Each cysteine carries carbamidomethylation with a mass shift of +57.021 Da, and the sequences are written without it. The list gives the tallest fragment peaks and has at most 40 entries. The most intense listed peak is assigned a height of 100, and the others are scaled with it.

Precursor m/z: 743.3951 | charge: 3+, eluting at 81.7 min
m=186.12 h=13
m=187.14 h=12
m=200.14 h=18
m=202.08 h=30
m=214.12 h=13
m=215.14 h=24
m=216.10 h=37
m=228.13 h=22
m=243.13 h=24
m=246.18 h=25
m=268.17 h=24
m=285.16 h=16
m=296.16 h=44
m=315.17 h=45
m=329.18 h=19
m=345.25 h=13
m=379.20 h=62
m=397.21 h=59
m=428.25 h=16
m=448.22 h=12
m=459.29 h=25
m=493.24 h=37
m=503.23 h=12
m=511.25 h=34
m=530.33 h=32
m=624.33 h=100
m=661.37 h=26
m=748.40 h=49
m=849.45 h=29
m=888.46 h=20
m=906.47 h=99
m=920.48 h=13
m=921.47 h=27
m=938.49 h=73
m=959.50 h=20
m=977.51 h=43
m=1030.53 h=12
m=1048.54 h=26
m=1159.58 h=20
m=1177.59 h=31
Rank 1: (pyro)-QALTNLSNLLEAAGTSMANVVK (99%)
Modifications: cyclisation to pyroglutamate on the N-terminus | Theoretical neutral mass: 2227.1518 Da | Precursor error: +5.2 ppm | Matched intensity: 98% | Bond coverage: 16 of 21 | From protein: Putative endoribonuclease L-PSP (RIL182_00607, C7G5B3) | Protein positions: 52-73 | Species: Roseburia intestinalis | Order not shown by the fragments: Q1-L3, S7-L9, V21-K22
Annotation: 186.12 -> NV-CO internal, 187.14 -> LT-CO internal, 200.14 -> NL-CO internal, 202.08 -> SN internal, 214.12 -> NV internal, 215.14 -> LT internal, 216.10 -> TN internal, 228.13 -> NL internal, 243.13 -> LE internal, 246.18 -> y(2), 268.17 -> a(3), 285.16 -> ANV internal, 296.16 -> b(3), 315.17 -> NLS internal, 329.18 -> LTN internal, 345.25 -> y(3), 379.20 -> b(4)-H2O, 397.21 -> b(4), 428.25 -> LSNL internal, 459.29 -> y(4), 493.24 -> b(5)-H2O, 511.25 -> b(5), 530.33 -> y(5), 624.33 -> b(6), 661.37 -> y(6), 748.40 -> y(7), 849.45 -> y(8), 888.46 -> y(9)-H2O, 906.47 -> y(9), 920.48 -> b(9)-H2O, 921.47 -> b(9)-NH3, 938.49 -> b(9), 959.50 -> y(10)-H2O, 977.51 -> y(10), 1030.53 -> y(11)-H2O, 1048.54 -> y(11), 1159.58 -> y(12)-H2O, 1177.59 -> y(12)

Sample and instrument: The sample was prepared from Roseburia intestinalis L1-82. Digestion of the proteins employed trypsin. Fragment spectra were generated by HCD and measured on Q Exactive.